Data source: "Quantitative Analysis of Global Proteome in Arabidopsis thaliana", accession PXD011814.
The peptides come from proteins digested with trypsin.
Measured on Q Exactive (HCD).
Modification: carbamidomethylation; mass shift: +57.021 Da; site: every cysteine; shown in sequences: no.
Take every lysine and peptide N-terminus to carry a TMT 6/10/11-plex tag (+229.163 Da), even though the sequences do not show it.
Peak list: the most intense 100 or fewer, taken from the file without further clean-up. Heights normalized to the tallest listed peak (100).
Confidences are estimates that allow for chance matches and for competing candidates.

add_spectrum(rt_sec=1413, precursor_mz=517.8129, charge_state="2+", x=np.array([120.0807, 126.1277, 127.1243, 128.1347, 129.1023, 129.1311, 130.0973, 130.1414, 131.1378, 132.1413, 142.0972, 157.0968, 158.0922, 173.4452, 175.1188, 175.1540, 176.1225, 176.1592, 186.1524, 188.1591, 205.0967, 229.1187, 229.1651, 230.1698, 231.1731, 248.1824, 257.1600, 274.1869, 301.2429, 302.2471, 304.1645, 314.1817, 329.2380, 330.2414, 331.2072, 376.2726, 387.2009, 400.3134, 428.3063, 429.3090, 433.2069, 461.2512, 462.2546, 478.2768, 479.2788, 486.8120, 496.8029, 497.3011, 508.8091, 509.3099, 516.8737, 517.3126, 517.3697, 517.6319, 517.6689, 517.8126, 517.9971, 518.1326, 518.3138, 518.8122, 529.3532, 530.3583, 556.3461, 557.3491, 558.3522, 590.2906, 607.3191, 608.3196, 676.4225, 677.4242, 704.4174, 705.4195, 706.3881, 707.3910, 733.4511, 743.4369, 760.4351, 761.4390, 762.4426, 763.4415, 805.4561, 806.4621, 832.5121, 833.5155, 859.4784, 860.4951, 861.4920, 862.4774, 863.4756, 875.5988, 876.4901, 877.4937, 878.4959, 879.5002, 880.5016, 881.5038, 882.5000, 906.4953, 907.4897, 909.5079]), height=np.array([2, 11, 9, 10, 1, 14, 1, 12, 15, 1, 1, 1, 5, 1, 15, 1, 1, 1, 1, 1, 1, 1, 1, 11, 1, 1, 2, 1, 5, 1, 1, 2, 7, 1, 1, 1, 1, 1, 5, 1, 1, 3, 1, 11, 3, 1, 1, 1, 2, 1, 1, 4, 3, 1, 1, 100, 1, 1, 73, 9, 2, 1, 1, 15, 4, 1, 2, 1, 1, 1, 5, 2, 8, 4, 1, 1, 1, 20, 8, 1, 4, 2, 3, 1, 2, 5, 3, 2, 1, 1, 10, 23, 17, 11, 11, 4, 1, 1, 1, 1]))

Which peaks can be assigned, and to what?
175.1188 = y(1), 274.1869 = y(2), 331.2072 = y(3), 478.2768 = y(4), 607.3191 = y(5), 304.1645 = y(5) 2+, 706.3881 = y(6), 329.2380 = b(1), 428.3063 = b(2), 557.3491 = b(3), 704.4174 = b(4), 761.4390 = b(5), 158.0922 = y(1)-NH3, 257.1600 = y(2)-NH3, 314.1817 = y(3)-NH3, 461.2512 = y(4)-NH3, 590.2906 = y(5)-NH3, 301.2429 = a(1), 400.3134 = a(2), 529.3532 = a(3), 676.4225 = a(4), 508.8091 = p-H2O 2+, 517.8126 = p 2+, 129.1023 = GV-CO internal, 157.0968 = GV internal, 205.0967 = FG internal, 229.1187 = VE internal, 433.2069 = VEFG internal, 120.0807 = imm F, 230.1698 = intact tag, 126.1277 = reporter ion, 127.1243 = reporter ion, 128.1347 = reporter ion, 129.1311 = reporter ion, 130.1414 = reporter ion, 131.1378 = reporter ion, 132.1413 = reporter ion isotope, 176.1225 = y(1) isotope, 231.1731 = intact tag isotope, 302.2471 = a(1) isotope, 330.2414 = b(1) isotope, 429.3090 = b(2) isotope, 462.2546 = y(4)-NH3 isotope, 479.2788 = y(4) isotope, 509.3099 = p-H2O 2+ isotope, 518.3138 = p 2+ isotope, 518.8122 = p 2+ 2nd isotope, 530.3583 = a(3) isotope, 558.3522 = b(3) isotope, 608.3196 = y(5) isotope, 677.4242 = a(4) isotope, 705.4195 = b(4) isotope, 707.3910 = y(6) isotope, 762.4426 = b(5) isotope, 763.4415 = b(5) 2nd isotope

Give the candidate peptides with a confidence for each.
VVEFGVR, probability 99%

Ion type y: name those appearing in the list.
y1, y2, y3, y4, y5 and y6.

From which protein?
Glutamyl-tRNA(Gln) amidotransferase subunit B, chloroplastic/mitochondrial (GATB, Q9FV81), residues 122 to 128.

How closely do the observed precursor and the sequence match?
The error is -1.0 ppm, given a calculated m/z of 517.8134.